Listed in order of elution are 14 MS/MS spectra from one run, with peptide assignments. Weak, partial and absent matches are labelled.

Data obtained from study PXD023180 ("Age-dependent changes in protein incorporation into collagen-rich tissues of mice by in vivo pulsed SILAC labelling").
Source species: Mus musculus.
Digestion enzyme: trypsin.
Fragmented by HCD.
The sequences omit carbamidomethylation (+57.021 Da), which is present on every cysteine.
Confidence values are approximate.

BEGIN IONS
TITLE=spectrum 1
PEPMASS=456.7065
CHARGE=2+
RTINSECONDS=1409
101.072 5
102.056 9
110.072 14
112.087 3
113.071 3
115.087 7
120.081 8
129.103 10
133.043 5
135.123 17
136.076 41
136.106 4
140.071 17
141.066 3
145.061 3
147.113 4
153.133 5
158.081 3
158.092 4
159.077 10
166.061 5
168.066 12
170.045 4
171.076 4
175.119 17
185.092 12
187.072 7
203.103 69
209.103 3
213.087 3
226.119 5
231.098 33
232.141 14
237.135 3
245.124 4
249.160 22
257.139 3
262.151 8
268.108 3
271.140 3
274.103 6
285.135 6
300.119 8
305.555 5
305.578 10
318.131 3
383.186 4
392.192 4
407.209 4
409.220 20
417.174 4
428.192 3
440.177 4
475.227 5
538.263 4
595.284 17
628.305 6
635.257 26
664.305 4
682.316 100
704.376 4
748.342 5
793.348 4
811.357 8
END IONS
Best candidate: TESGEFSR, probability 99%
Modified residues: none; Chemical formula: C37H57N11O16; Intensity explained: 53%; Bond coverage: 7 of 7
Ions assigned: y1 (175.119), y2 (262.151), y3 (409.220), y4 (538.263), y5 (595.284), y6 (682.316), y7 (811.357), b2 (231.098), b3 (318.131), y1-NH3 (158.092), y2-NH3 (245.124), y3-NH3 (392.192), y6-H2O (664.305), y7-H2O (793.348), b2-H2O (213.087), b3-H2O (300.119), a2 (203.103), int SG (145.061), int GE-CO (159.077), int GE (187.072), int ESG (274.103), immonium E (102.056), immonium R-NH3 (112.087), immonium F (120.081)

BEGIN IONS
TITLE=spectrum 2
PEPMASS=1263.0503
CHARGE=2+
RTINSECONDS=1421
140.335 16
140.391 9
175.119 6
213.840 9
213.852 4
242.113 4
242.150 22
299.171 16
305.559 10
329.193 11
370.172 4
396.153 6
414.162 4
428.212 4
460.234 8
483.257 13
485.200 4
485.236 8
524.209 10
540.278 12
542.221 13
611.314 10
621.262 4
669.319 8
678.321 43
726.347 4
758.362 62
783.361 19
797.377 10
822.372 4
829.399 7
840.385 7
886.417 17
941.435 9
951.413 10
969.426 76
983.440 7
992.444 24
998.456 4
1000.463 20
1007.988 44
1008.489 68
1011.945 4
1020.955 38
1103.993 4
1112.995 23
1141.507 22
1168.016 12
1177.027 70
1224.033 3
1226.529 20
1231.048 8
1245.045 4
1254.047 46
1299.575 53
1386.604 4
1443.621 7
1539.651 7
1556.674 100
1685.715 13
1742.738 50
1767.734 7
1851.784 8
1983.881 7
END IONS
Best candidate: GDAGP(+15.99)AGP(+15.99)KGEP(+15.99)GSP(+15.99)GENGAP(+15.99)GQMGPR, probability 75%
Ions assigned: y1 (175.119), y3 (329.193), y4 (460.234), y7 (758.362), y8 (829.399), y9 (886.417), y10 (1000.463), y13 (1299.575), y14 (1386.604), y15 (1443.621), y16 (1556.674), y17 (1685.715), y18 (1742.738), y20 (1983.881), y20 2+ (992.444), y21 2+ (1020.955), y23 2+ (1112.995), y24 2+ (1141.507), y25 2+ (1177.027), b5 (414.162), b6 (485.200), b7 (542.221), b9 (783.361), b10 (840.385), b11 (969.426), b14 (1226.529), b20 (1767.734), y10-NH3 (983.440), y16-NH3 (1539.651), y21-H2O 2+ (1011.945), y23-H2O 2+ (1103.993), y25-H2O 2+ (1168.016), b5-H2O (396.153), b7-H2O (524.209), b10-H2O (822.372), b11-H2O (951.413), a11 (941.435), p-H2O 2+ (1254.047), int AGP(+15.99) (242.113), int P(+15.99)K (242.150), int GP(+15.99)K (299.171), int AP(+15.99)GQ (370.172), int P(+15.99)KGE (428.212), int P(+15.99)AGP(+15.99)K (483.257), int P(+15.99)AGP(+15.99)KG (540.278)

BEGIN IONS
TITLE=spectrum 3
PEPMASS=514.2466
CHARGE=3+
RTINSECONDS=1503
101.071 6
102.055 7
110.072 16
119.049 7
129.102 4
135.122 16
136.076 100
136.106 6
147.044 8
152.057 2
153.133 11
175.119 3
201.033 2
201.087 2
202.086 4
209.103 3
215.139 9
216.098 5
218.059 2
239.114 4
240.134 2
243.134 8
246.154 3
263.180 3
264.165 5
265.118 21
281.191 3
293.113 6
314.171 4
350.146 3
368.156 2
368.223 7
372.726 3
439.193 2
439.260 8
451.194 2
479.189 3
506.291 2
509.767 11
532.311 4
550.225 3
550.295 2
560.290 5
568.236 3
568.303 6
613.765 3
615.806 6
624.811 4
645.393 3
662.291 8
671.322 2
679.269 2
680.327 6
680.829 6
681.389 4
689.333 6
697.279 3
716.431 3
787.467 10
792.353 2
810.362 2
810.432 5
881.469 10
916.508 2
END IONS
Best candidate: YEETHAELEASQK(+6.02), probability 99%
Modified residues: a heavy SILAC label on K13; Chemical formula: C59[13C]6H99N17O26; Intensity explained: 77%; Bond coverage: 12 of 12
Ions assigned: y1 (153.133), y2 (281.191), y3 (368.223), y4 (439.260), y5 (568.303), y6 (681.389), y7 (810.432), y8 (881.469), y9 2+ (509.767), y10 2+ (560.290), y11 2+ (624.811), y12 2+ (689.333), b2 (293.113), y1-H2O (135.122), y1-NH3 (136.106), y2-H2O (263.180), y2-NH3 (264.165), y5-H2O (550.295), y11-H2O 2+ (615.806), y12-H2O 2+ (680.327), a2 (265.118), int AE (201.087), int HA (209.103), int EL-CO (215.139), int SQ (216.098), int TH (239.114), int EL (243.134), int AEL (314.171), int ETH-H2O (350.146), int ETH (368.156), int ETHA (439.193), immonium Q (101.071), immonium E (102.055), immonium H (110.072), immonium Y (136.076), y12-H2O 2+ isotope (680.829)

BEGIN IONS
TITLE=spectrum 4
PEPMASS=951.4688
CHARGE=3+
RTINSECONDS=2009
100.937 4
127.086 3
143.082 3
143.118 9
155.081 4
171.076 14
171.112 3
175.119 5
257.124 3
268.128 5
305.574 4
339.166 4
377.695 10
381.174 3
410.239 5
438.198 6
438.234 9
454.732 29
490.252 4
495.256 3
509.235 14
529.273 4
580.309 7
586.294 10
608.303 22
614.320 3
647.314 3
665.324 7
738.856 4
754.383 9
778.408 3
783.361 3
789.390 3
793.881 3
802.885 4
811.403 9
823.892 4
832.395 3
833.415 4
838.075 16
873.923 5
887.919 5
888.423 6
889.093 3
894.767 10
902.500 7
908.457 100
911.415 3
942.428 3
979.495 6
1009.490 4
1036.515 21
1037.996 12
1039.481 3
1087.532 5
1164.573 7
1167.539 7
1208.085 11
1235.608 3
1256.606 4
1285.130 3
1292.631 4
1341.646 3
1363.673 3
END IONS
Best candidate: GLP(+15.99)GPP(+15.99)GAVGPAGKDGEAGAQGAPGPAGPAGER, probability 75%
Ions assigned: y1 (175.119), y5 (529.273), y6 (586.294), y8 (754.383), y8 2+ (377.695), y9 (811.403), y10 (908.457), y10 2+ (454.732), y11 (979.495), y11 2+ (490.252), y12 (1036.515), y13 (1164.573), y14 (1235.608), y15 (1292.631), y16 (1363.673), y23 2+ (1009.490), y24 2+ (1037.996), y25 2+ (1087.532), y28 2+ (1208.085), y29 2+ (1256.606), y30 2+ (1285.130), y31 2+ (1341.646), y31 3+ (894.767), b2 (171.112), b5 (438.234), b7 (608.303), b9 (778.408), y20-H2O 2+ (887.919), y20-NH3 2+ (888.423), a2 (143.118), a5 (410.239), a7 (580.309), int GP-CO (127.086), int P(+15.99)G-CO (143.082), int GP (155.081), int P(+15.99)G (171.076), int GAQ (257.124), int P(+15.99)GP (268.128), int PP(+15.99)GA (339.166), int P(+15.99)GPP(+15.99) (381.174), int P(+15.99)GPP(+15.99)G (438.198), int PP(+15.99)GAVG (495.256), int P(+15.99)GPP(+15.99)GA (509.235)

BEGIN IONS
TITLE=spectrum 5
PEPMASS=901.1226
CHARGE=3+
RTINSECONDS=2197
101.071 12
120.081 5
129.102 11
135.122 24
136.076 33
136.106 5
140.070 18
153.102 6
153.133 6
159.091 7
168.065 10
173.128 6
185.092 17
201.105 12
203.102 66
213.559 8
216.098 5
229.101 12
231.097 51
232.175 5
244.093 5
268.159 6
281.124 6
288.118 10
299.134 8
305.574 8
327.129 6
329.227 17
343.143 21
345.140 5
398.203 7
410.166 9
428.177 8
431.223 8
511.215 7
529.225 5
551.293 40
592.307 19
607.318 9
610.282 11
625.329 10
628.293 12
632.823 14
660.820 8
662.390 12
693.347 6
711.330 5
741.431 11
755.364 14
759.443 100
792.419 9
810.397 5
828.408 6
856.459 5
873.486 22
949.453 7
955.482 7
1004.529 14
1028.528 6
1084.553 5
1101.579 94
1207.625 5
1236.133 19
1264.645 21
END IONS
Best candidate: TEGGTTVTVK(+6.02)DDQVYPMNPPK(+6.02)YDK(+6.02), probability 99%
Modified residues: a heavy SILAC label on K10, a heavy SILAC label on K21 and a heavy SILAC label on K24; Chemical formula: C99[13C]18H183N29O41S; Intensity explained: 76%; Bond coverage: 13 of 23
Ions assigned: y1 (153.133), y2 (268.159), y3 (431.223), y5 (662.390), y6 (759.443), y7 (873.486), y8 (1004.529), y9 (1101.579), y9 2+ (551.293), y10 (1264.645), y10 2+ (632.823), y17 2+ (1028.528), y21 2+ (1207.625), y22 2+ (1236.133), b2 (231.097), b3 (288.118), b4 (345.140), y1-H2O (135.122), y1-NH3 (136.106), y6-H2O (741.431), y7-NH3 (856.459), y9-NH3 (1084.553), b4-H2O (327.129), b5-H2O (428.177), b6-H2O (529.225), b7-H2O (628.293), b9-H2O (828.408), b13-H2O 2+ (660.820), a2 (203.102), int PM-CO (201.105), int GGT (216.098), int PM (229.101), int PK(+6.02) (232.175), int DQ (244.093), int PPK(+6.02) (329.227), int PMN (343.143), int PPK(+6.02)YD (607.318), immonium Q (101.071), immonium Y (136.076)

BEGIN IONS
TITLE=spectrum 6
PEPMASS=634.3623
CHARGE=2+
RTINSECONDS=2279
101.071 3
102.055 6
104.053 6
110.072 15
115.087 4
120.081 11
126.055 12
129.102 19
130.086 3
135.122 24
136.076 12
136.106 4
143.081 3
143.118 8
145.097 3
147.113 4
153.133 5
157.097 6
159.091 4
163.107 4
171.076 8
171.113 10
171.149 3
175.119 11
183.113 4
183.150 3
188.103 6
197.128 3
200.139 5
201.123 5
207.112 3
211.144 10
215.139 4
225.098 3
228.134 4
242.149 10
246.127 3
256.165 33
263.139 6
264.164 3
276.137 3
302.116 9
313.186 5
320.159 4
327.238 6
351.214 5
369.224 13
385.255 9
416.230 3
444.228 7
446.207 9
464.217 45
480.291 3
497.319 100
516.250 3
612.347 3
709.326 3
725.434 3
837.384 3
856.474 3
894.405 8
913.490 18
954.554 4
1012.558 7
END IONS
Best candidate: VGVVGMLDPPRK, probability 99%
Modified residues: none; Chemical formula: C56H98N16O15S; Intensity explained: 38%; Bond coverage: 8 of 11
Ions assigned: y1 (147.113), y4 (497.319), y5 (612.347), y6 (725.434), y7 (856.474), y8 (913.490), y9 (1012.558), b2 (157.097), b3 (256.165), y1-NH3 (130.086), y4-NH3 (480.291), a2 (129.102), int GVVG (313.186), int PPR (351.214), immonium M (104.053)

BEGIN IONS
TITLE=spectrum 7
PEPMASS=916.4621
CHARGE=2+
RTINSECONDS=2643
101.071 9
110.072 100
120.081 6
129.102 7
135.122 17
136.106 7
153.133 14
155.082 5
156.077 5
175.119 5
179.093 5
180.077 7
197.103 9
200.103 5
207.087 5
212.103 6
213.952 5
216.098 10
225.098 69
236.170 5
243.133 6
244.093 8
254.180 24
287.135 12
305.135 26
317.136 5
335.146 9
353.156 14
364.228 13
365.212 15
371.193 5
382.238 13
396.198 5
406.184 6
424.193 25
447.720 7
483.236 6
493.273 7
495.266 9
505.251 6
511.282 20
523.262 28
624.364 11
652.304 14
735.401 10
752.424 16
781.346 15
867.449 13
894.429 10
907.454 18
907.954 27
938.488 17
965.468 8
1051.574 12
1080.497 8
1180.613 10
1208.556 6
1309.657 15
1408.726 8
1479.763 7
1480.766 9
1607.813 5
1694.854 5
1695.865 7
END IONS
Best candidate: HSQAVEELADQLEQTK(+6.02), probability 99%
Modified residues: a heavy SILAC label on K16; Chemical formula: C70[13C]6H124N22O30; Intensity explained: 90%; Bond coverage: 15 of 15
Ions assigned: y1 (153.133), y2 (254.180), y3 (382.238), y4 (511.282), y5 (624.364), y6 (752.424), y7 (867.449), y8 (938.488), y9 (1051.574), y10 (1180.613), y11 (1309.657), y12 (1408.726), y13 (1479.763), y14 (1607.813), y15 (1694.854), b2 (225.098), b3 (353.156), b4 (424.193), b5 (523.262), b6 (652.304), b7 (781.346), b8 (894.429), b8 2+ (447.720), b9 (965.468), b9 2+ (483.236), b10 (1080.497), b11 (1208.556), y1-H2O (135.122), y1-NH3 (136.106), y2-H2O (236.170), y3-H2O (364.228), y3-NH3 (365.212), y4-H2O (493.273), y6-NH3 (735.401), b2-H2O (207.087), b3-H2O (335.146), b4-H2O (406.184), b5-H2O (505.251), a2 (197.103), a4 (396.198), a5 (495.266), p-H2O 2+ (907.454), p-NH3 2+ (907.954), int QA (200.103), int SQ (216.098), int EL (243.133), int DQ (244.093), int SQA (287.135), int QLE (371.193), immonium Q (101.071), immonium H (110.072), y13 isotope (1480.766), y15 isotope (1695.865)

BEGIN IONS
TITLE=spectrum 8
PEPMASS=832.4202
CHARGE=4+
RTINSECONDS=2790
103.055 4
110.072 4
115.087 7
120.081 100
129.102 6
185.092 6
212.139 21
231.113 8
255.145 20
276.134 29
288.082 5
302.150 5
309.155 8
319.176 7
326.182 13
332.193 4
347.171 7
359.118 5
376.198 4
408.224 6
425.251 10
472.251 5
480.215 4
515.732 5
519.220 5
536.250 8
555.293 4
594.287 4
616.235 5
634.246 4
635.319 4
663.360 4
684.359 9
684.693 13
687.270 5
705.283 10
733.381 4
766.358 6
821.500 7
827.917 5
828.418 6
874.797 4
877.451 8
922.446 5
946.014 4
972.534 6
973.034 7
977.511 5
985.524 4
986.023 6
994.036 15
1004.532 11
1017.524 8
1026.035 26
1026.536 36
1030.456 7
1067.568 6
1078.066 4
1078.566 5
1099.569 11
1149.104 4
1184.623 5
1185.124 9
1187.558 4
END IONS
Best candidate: AGFAGDDAPRAVFPSIVGRPRHQ(+0.98)GVMVGM(+15.99)GQK via the M+1 peak, probability 90%
Modified residues: deamidation on Q23 and oxidation on M29; Chemical formula: C144H229N45O42S2; Intensity explained: 67%; Bond coverage: 17 of 31
Ions assigned: y3 (332.193), y5 (536.250), y6 (635.319), y7 (766.358), y9 (922.446), y15 2+ (827.917), y16 2+ (877.451), y18 2+ (977.511), y19 2+ (1026.035), y19 3+ (684.359), y20 2+ (1099.569), y20 3+ (733.381), y21 2+ (1149.104), y22 2+ (1184.623), y29 3+ (1017.524), b3 (276.134), b4 (347.171), b6 (519.220), b7 (634.246), b8 (705.283), y1-H2O (129.102), y5-CH4SO (472.251), y19-CH4SO 2+ (994.036), y20-CH4SO 2+ (1067.568), b7-H2O (616.235), b8-H2O (687.270), a4 (319.176), int PS (185.092), int GDD (288.082), int AGDD (359.118), immonium H (110.072), immonium F (120.081), y19 3+ isotope (684.693), y15 2+ isotope (828.418), y19 2+ isotope (1026.536), y22 2+ isotope (1185.124)

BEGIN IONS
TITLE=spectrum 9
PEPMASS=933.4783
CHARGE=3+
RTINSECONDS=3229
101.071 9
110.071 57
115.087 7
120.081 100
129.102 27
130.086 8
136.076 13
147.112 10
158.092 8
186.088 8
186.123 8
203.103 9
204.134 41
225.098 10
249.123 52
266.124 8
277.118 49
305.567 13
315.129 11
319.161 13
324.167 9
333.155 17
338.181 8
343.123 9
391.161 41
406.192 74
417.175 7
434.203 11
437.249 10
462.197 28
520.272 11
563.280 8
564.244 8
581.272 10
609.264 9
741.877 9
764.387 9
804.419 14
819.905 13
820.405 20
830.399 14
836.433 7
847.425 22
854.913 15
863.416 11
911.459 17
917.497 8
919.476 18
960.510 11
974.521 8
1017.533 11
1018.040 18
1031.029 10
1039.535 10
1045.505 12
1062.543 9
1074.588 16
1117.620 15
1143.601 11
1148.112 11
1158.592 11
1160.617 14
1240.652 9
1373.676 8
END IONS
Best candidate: FENAFLSHVISQHQSLLGNIR(+0.98)SDGK, probability 90%
Modified residues: citrullination on R21; Chemical formula: C123H192N36O39; Intensity explained: 75%; Bond coverage: 16 of 24
Ions assigned: y1 (147.112), y2 (204.134), y3 (319.161), y4 (406.192), y5 (563.280), y8 (847.425), y9 (960.510), y11 (1160.617), b2 (277.118), b3 (391.161), b4 (462.197), b5 (609.264), b9 (1045.505), b10 (1158.592), b12 (1373.676), b14 2+ (819.905), b15 2+ (863.416), y1-H2O (129.102), y1-NH3 (130.086), y2-H2O (186.123), y8-NH3 (830.399), y11-NH3 (1143.601), b15-NH3 2+ (854.913), a2 (249.123), a4 (434.203), a5 (581.272), int NA-CO (158.092), int NA (186.088), int SH (225.098), int QH (266.124), int ENA (315.129), int SHV (324.167), int NAF (333.155), int LSH (338.181), int R(+0.98)SDG (417.175), int LSHV (437.249), immonium Q (101.071), immonium H (110.071), immonium F (120.081), b14 2+ isotope (820.405)

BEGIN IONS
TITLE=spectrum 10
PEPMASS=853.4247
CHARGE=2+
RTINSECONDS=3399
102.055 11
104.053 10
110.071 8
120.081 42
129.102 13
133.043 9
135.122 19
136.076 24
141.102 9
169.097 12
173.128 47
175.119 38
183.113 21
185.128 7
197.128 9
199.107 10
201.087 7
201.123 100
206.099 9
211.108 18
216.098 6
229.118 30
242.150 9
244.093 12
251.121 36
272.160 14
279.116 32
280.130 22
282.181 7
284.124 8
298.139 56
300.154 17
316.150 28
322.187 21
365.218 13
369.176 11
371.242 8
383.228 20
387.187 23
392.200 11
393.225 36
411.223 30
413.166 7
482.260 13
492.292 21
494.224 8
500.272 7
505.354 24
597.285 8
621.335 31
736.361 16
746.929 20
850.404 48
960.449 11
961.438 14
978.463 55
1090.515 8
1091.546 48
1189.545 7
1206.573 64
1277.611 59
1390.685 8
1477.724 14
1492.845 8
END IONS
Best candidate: EVSLADLQNDEVAFR, probability 99%
Modified residues: none; Chemical formula: C73H116N20O27; Intensity explained: 66%; Bond coverage: 13 of 14
Ions assigned: y1 (175.119), y2 (322.187), y3 (393.225), y4 (492.292), y5 (621.335), y6 (736.361), y7 (850.404), y8 (978.463), y9 (1091.546), y10 (1206.573), y11 (1277.611), y12 (1390.685), y13 (1477.724), b2 (229.118), b3 (316.150), b5 (500.272), y8-H2O (960.449), y8-NH3 (961.438), y10-NH3 (1189.545), b2-H2O (211.108), b3-H2O (298.139), b4-H2O (411.223), b5-H2O (482.260), b6-H2O (597.285), a1 (102.055), a2 (201.123), int LA (185.128), int LQ (242.150), int SLA (272.160), int LAD (300.154), int SLAD (387.187), immonium F (120.081)

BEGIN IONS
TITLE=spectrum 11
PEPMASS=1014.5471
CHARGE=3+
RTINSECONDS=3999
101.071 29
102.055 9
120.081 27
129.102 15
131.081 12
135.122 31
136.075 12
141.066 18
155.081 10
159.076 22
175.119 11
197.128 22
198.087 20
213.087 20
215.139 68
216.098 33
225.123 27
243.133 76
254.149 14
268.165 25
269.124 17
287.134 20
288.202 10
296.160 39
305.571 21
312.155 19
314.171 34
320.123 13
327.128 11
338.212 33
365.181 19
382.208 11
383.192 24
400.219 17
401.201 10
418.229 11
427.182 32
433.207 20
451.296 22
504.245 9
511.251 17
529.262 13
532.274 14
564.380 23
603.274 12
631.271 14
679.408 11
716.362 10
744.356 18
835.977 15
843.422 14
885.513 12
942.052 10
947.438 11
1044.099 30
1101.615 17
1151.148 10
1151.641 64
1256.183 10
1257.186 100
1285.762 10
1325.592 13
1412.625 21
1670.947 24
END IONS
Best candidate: ELASQPDVDGFLVGGASLK(+6.02)PEFVDIINAK(+6.02), probability 99%
Modified residues: a heavy SILAC label on K19 and a heavy SILAC label on K29; Chemical formula: C125[13C]12H217N33O44; Intensity explained: 77%; Bond coverage: 16 of 28
Ions assigned: y3 (338.212), y4 (451.296), y5 (564.380), y6 (679.408), y10 (1151.641), y11 (1285.762), y16 (1670.947), y16 2+ (835.977), y17 2+ (885.513), y18 2+ (942.052), y20 2+ (1044.099), y21 2+ (1101.615), y22 2+ (1151.148), y24 2+ (1257.186), b2 (243.133), b3 (314.171), b4 (401.201), b5 (529.262), y1-H2O (135.122), b2-H2O (225.123), b3-H2O (296.160), b4-H2O (383.192), b5-H2O (511.251), a1 (102.055), a2 (215.139), int AS-CO (131.081), int AS-H2O (141.066), int AS (159.076), int SQ-H2O (198.087), int PD (213.087), int SQ (216.098), int ASQ-H2O (269.124), int ASQ (287.134), int PDV (312.155), int DGF (320.123), int LASQ (400.219), int PDVD (427.182), int DGFL (433.207), int PDVDGF (631.271), immonium Q (101.071), immonium F (120.081)

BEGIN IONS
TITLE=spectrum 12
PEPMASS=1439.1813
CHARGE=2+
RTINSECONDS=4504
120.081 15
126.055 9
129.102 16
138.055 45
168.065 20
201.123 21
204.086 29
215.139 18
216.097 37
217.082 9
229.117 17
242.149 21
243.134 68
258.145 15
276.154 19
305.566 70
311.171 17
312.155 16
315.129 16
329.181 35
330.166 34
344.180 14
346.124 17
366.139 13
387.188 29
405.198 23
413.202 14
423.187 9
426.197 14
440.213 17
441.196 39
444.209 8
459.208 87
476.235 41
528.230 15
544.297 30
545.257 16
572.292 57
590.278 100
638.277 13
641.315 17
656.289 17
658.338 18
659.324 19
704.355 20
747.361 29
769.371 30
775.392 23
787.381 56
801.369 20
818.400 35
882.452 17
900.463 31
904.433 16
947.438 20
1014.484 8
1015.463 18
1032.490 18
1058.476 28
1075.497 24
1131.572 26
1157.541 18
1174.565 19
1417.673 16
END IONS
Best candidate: LETDISQIQGEMEDIVQEARN(+0.98)AEEK via the M+1 peak, probability 90%
Modified residues: deamidation on N21; Chemical formula: C118H194N32O49S; Intensity explained: 65%; Bond coverage: 15 of 24
Ions assigned: y2 (276.154), y3 (405.198), y4 (476.235), y6 (747.361), y7 (818.400), y8 (947.438), y9 (1075.497), y10 (1174.565), b2 (243.134), b3 (344.180), b4 (459.208), b5 (572.292), b6 (659.324), b7 (787.381), b8 (900.463), y1-H2O (129.102), y2-H2O (258.145), y3-H2O (387.188), y7-NH3 (801.369), y9-NH3 (1058.476), y10-NH3 (1157.541), b4-H2O (441.196), b6-H2O (641.315), b7-H2O (769.371), b8-H2O (882.452), a2 (215.139), a5 (544.297), int IS (201.123), int SQ (216.097), int TD (217.082), int DI (229.117), int QI (242.149), int ISQ-H2O (311.171), int TDI-H2O (312.155), int QGE (315.129), int ISQ (329.181), int TDI (330.166), int ETD (346.124), int DISQ (444.209)

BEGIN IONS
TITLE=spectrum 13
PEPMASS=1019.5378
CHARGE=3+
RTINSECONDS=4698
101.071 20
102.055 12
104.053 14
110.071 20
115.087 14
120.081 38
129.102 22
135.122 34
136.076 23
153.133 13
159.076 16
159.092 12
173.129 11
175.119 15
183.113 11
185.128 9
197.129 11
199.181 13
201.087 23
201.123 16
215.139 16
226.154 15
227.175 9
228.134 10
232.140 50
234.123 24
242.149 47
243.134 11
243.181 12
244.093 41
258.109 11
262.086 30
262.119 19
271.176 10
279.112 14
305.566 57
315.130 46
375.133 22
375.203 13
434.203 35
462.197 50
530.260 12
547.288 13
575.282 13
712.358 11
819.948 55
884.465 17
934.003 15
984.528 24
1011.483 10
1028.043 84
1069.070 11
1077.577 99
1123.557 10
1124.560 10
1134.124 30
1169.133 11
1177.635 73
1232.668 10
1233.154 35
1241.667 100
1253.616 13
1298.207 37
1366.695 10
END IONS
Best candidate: AENFIQSIVSTVEPALRQEATLVVGGDGR, probability 99%
Modified residues: none; Chemical formula: C132H218N38O45; Intensity explained: 72%; Bond coverage: 14 of 28
Ions assigned: y1 (175.119), y2 (232.140), y16 2+ (819.948), y17 2+ (884.465), y18 2+ (934.003), y19 2+ (984.528), y20 2+ (1028.043), y21 2+ (1077.577), y22 2+ (1134.124), y23 2+ (1177.635), y24 2+ (1241.667), y25 2+ (1298.207), b2 (201.087), b3 (315.130), b4 (462.197), b5 (575.282), y21-NH3 2+ (1069.070), y23-NH3 2+ (1169.133), y24-H2O 2+ (1232.668), y24-NH3 2+ (1233.154), a4 (434.203), a5 (547.288), int SI-CO (173.129), int SI-H2O (183.113), int AL (185.128), int TL-H2O (197.129), int SI (201.123), int TL (215.139), int NF-CO (234.123), int IQ (242.149), int EN (244.093), int QE (258.109), int NF (262.119), int NFI (375.203), immonium Q (101.071), immonium E (102.055), immonium F (120.081)

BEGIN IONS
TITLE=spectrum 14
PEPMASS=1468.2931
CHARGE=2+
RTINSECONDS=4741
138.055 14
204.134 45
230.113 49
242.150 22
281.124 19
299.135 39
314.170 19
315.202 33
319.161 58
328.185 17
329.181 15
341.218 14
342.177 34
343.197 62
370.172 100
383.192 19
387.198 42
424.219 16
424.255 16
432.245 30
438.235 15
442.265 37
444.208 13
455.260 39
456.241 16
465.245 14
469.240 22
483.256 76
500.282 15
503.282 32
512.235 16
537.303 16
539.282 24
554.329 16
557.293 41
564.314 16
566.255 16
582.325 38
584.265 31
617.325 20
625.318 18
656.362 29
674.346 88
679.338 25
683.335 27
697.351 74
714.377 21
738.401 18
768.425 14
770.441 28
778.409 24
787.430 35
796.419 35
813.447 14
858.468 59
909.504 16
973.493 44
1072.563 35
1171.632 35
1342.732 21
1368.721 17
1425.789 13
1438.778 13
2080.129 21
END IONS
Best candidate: RTGAIVDVPVGEELLGRVVDALGNAIDGK via the M+2 peak, probability 90%
Modified residues: none; Chemical formula: C127H217N37O42; Intensity explained: 38%; Bond coverage: 11 of 28
Ions assigned: y2 (204.134), y3 (319.161), y4 (432.245), y5 (503.282), y6 (617.325), y7 (674.346), y8 (787.430), y9 (858.468), y10 (973.493), y11 (1072.563), y12 (1171.632), int TGA (230.113), int GAI (242.150), int VDV (314.170), int IVD (328.185), int GAIV (341.218), int TGAI (343.197), int PVGE (383.192), int PVGEE (512.235), int PVGEEL (625.318)